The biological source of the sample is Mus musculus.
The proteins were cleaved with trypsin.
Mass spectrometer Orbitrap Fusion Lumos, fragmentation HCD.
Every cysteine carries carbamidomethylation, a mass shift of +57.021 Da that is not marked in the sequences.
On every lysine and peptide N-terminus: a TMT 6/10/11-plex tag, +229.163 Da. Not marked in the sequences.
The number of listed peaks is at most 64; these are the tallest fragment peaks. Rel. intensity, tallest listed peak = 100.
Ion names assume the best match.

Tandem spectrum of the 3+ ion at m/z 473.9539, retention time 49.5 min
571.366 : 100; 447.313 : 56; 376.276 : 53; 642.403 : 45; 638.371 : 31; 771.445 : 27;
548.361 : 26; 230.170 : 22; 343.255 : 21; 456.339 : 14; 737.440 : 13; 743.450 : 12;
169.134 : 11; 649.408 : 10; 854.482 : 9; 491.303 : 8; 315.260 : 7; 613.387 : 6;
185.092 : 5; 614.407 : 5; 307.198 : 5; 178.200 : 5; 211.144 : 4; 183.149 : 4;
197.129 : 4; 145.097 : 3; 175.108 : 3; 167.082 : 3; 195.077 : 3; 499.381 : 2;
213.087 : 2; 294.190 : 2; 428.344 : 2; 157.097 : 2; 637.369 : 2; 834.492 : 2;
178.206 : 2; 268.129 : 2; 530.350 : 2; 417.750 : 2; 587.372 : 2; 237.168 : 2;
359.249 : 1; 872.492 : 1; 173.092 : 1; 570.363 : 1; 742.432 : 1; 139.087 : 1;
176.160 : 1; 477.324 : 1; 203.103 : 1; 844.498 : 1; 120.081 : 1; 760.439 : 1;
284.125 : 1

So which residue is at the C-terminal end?
K, that is, lysine.

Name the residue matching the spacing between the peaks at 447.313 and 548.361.
A residue mass of 101.048, that of threonine (T), matches the observed gap of 101.048.

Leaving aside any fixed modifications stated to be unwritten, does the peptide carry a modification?
Nope.

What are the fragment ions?
376.28 = y1 +K | 447.31 = y2 +A | 548.36 = y3 +T | 649.41 = y4 +T | 343.26 = b1 +L | 456.34 = b2 +I | 571.37 = b3 +D | 642.40 = b4 +A | 771.45 = b5 +E | 872.49 = b6 +T | 359.25 = y1-NH3 | 530.35 = y3-H2O | 760.44 = y5-H2O | 854.48 = b6-H2O | 315.26 = a1 | 428.34 = a2 | 614.41 = a4 | 743.45 = a5 | 844.50 = a6 | 145.10 = internal TA-CO | 173.09 = internal TA | 175.11 = internal TT-CO | 185.09 = internal TT-H2O | 203.10 = internal TT | 230.17 = intact tag

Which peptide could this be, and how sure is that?
1. LIDAETTAK | 0.99

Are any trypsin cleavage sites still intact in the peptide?
There are none.

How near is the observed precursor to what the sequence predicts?
The mass error is +0.9 ppm, as the calculated m/z is 473.9535.

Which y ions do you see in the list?
y1, y2, y3 and y4.

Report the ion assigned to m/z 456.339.
m/z 456.339 is labelled b2, which refers to the first 2 residues (LI), charge 1+.